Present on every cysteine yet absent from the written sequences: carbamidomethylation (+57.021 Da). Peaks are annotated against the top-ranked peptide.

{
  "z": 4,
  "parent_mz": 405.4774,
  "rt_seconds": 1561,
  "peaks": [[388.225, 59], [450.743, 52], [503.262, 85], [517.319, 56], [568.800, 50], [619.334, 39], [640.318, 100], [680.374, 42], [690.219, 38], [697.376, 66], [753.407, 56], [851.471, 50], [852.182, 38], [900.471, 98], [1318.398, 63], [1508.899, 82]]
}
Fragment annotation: 388.225 -> y3; 503.262 -> y4; 640.318 -> y5; 753.407 -> y6; 900.471 -> y7; 450.743 -> y7^2+; 568.800 -> y9^2+; 619.334 -> y10^2+; 697.376 -> y12^2+
Plausible peptides: {"KPGVTHVFLHDVNR": "confident, 99%"}
Elemental formula: C73H115N23O19
Error: +4.0 ppm
Matched intensity: 62%
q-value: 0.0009
Order taken from the database: K1-P2, G3-V4, H6-V7, V12-R14

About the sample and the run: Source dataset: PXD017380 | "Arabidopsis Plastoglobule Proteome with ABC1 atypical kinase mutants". The sample was prepared from Arabidopsis thaliana. Sample conditions: strain: Col-0; time: 2.5 weeks growth; medium: soil, 16 hour photoperiod. The sample was digested using trypsin. Mass spectrometer used: Q Exactive.